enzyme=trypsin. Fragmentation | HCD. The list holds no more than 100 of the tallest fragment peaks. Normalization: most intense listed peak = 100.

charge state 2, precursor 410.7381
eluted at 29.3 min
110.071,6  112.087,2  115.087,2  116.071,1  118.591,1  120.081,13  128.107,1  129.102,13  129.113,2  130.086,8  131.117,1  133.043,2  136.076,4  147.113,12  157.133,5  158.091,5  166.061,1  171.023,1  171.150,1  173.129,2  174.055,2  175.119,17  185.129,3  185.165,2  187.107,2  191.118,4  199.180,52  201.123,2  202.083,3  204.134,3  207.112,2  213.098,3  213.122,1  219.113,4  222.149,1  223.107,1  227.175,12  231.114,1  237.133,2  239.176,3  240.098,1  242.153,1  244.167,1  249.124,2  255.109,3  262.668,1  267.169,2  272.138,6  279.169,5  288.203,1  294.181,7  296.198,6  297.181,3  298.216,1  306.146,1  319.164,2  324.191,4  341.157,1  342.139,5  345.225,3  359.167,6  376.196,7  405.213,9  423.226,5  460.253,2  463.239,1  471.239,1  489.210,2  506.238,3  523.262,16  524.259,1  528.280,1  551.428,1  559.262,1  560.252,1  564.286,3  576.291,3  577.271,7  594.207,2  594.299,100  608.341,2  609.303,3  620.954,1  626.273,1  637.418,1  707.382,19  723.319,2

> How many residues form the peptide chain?
The peptide has 7 residues.

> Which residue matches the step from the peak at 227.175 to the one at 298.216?
For a gap of 71.041, the match is alanine (A), with residue mass 71.037.

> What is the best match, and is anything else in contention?
IIAFSNR (prob. 99%)

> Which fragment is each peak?
immonium R-NH3 at 112.087; immonium F at 120.081; immonium R at 129.113; internal IA-CO at 157.133; y(1)-NH3 at 158.091; y(1) at 175.119; internal IA at 185.129; internal AF-CO at 191.118; a(2) at 199.180; internal SN at 202.083; internal AF at 219.113; b(2) at 227.175; y(2)-NH3 at 272.138; b(3) at 298.216; internal AFS at 306.146; y(3)-NH3 at 359.167; y(3) at 376.196; y(4)-NH3 at 506.238; y(4) at 523.262; y(5)-H2O at 576.291; y(5)-NH3 at 577.271; y(5) at 594.299; y(6) at 707.382

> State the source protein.
Peroxiredoxin-2 (PRDX2, P32119), residues 55 to 61.

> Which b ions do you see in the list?
b2 and b3.

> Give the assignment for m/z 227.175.
m/z 227.175 is identified as b(2), representing the first 2 residues (II), charge 1+.